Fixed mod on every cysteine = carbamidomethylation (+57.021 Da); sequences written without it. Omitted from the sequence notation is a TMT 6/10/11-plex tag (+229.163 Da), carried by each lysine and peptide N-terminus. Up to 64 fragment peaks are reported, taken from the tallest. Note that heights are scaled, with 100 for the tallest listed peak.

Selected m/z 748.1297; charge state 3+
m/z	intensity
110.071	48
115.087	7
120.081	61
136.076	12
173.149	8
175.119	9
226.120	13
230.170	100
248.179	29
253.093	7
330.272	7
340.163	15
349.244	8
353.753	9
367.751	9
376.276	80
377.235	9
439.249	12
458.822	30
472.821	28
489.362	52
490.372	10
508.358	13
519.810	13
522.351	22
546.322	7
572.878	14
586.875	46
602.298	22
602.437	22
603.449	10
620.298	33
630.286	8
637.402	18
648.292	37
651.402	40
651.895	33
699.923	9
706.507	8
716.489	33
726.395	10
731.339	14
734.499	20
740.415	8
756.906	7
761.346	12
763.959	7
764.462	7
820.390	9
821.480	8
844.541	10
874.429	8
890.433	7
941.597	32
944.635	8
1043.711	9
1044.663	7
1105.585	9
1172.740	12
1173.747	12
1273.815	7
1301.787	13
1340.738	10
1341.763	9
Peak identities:
y_1 +K: 376.28
y_2 +I: 489.36
y_3 +L: 602.44
y_4 +N: 716.49
y_5 +Q: 844.54
y_6 +P: 941.60
b_1 +F: 377.24
b_2 +K: 734.50
b_2(2+): 367.75
b_4 +PL: 944.64
b_4(2+): 472.82
b_5 +V: 1043.71
b_5(2+): 522.35
b_6 +E: 1172.74
b_6(2+): 586.88
b_7 +E: 1301.79
b_7(2+): 651.40
b_8(2+) +P: 699.92
b_9(2+) +Q: 763.96
a_1: 349.24
a_2: 706.51
int PQ: 226.12
int PQN: 340.16
imm F: 120.08
tag ion: 230.17
b_9(2+) 13C: 764.46
b_6 13C: 1173.75
Shortlist: {"FKPLVEEPQNLIK": 0.99}
Mass error: -1.5 ppm
Share of listed intensity explained: 57%
Backbone bonds with an ion: 11 of 12
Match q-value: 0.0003
Protein match: Albumin (ALB, P02768)
Position in protein: 401-413
Organism: Homo sapiens
Observed mass: 2241.367 Da
Residues whose order the peaks leave open: P3-L4

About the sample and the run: The origin of the sample is Homo sapiens. Recorded for this sample: material: vitreous humor. enzyme=trypsin. MS/MS on Orbitrap Exploris 480, fragmentation by HCD.